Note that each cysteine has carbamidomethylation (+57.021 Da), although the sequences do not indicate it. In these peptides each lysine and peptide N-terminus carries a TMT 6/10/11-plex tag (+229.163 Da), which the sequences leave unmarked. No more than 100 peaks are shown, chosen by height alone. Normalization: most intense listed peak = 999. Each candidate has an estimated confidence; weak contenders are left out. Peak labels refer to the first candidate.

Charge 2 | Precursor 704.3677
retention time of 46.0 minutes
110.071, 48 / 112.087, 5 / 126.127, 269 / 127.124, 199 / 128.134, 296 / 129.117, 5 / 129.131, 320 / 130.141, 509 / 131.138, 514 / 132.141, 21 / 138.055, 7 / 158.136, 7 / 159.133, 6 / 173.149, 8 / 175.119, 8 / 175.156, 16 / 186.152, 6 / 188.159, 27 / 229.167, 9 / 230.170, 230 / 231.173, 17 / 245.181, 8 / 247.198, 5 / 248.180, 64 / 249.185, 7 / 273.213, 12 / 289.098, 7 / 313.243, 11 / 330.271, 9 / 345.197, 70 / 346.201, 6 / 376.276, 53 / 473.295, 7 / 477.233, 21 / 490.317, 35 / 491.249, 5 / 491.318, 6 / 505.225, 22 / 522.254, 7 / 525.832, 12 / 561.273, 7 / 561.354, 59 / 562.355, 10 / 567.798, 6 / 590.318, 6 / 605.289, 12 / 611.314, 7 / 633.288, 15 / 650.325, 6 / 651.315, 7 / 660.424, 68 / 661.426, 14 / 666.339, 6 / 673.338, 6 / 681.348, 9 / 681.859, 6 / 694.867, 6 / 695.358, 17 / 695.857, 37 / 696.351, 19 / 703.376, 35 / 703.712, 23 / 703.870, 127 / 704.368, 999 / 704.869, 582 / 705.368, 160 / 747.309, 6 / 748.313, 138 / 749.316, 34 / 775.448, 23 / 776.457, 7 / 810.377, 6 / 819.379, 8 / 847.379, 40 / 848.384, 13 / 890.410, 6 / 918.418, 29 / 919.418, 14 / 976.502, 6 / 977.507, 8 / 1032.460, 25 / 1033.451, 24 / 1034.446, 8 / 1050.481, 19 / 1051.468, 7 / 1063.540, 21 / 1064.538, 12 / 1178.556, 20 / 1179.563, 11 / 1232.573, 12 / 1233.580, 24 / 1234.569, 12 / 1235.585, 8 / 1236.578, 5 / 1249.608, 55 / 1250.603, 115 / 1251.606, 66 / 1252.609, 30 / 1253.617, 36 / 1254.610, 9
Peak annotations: 376.276: y1+ +K, 490.317: y2+ +N, 561.354: y3+ +A, 660.424: y4+ +V, 775.448: y5+ +D, 1063.540: y7+ +CQ, 345.197: b1+ +D, 505.225: b2+ +C, 633.288: b3+ +Q, 748.313: b4+ +D, 847.379: b5+ +V, 918.418: b6+ +A, 1032.460: b7+ +N, 473.295: y2-NH3+, 477.233: a2+, 605.289: a3+, 695.358: parent-H2O++, 695.857: parent-NH3++, 704.368: parent++, 289.098: int CQ, 230.170: tag ion, 126.127: tag reporter, 127.124: tag reporter, 128.134: tag reporter, 129.131: tag reporter, 130.141: tag reporter, 131.138: tag reporter, 132.141: tag reporter iso1, 231.173: tag ion iso1, 346.201: b1+ iso1, 491.318: y2+ iso1, 562.355: y3+ iso1, 661.426: y4+ iso1, 704.869: parent++ iso1, 705.368: parent++ iso2, 749.316: b4+ iso1, 776.457: y5+ iso1, 848.384: b5+ iso1, 919.418: b6+ iso1, 1064.538: y7+ iso1
Match: DCQDVANK [99%]
Mods: only the fixed ones | Chemical formula: C52[13C]8H100N14[15N]2O20S | Error: -1.5 ppm | Intensity explained: 82% | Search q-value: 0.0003 | Taxon: Bos taurus | Neutral mass: 1406.721 Da

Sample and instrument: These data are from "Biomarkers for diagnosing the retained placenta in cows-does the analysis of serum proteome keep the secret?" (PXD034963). The sample is from Bos taurus. The study asked whether the serum proteome of dairy cows reveals biomarkers of retained placenta. Serum collected 12-24 h after calving from 9 cows with retained placenta and 6 with physiologic puerperium was compared by TMT-labelled LC-MS/MS, with each run holding five samples plus a pooled internal standard. Recorded for this sample: material: serum; time: 12-24 h after calving; mixed groups: retained placenta and physiologic puerperium samples plus pooled internal standard. The digestion used trypsin. Instrument for these spectra: Q Exactive.